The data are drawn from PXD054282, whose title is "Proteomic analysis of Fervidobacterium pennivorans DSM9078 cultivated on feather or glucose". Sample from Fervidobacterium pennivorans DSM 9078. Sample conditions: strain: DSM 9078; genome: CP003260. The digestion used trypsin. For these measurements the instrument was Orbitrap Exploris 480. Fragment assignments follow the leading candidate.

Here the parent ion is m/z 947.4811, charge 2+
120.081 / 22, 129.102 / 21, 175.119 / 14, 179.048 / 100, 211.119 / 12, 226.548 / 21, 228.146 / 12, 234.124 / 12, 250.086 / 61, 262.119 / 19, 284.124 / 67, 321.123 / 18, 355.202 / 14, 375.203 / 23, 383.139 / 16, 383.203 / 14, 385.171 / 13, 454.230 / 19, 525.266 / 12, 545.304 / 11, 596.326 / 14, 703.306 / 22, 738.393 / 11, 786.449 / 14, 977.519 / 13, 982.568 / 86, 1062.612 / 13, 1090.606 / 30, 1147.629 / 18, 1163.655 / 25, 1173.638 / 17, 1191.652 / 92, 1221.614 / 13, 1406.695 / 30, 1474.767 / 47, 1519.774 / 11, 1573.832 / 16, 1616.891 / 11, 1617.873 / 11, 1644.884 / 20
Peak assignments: y1 = 179.048; y2 = 250.086; y3 = 321.123; y7 = 703.306; b2 = 228.146; b9 = 977.519; b10 = 1090.606; b11 = 1191.652; b11++ = 596.326; b14 = 1474.767; b15 = 1573.832; b16 = 1644.884; b2-NH3 = 211.119; b11-H2O = 1173.638; a10 = 1062.612; a11 = 1163.655; internal PAD = 284.124; internal TPAD = 385.171; internal PADVA = 454.230; internal PADVAA = 525.266; immonium F = 120.081
Assignment: ARPFLFSTGLTPADVAAC(cam)
Posterior probability: 90%
Molecular formula: C85H132N22O25S
Mass error: +1.1 ppm
Intensity explained: 64%
Cleavages seen: 8 of 17
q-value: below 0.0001
Protein match: 8-amino-7-ketopelargonate synthase (Ferpe_1636, H9UDV1)
Observed mass: 1892.948 Da
Cleavage: one end was not made by the enzyme
Residues the ladder does not order: A1-R2, P3-G9, P12-D14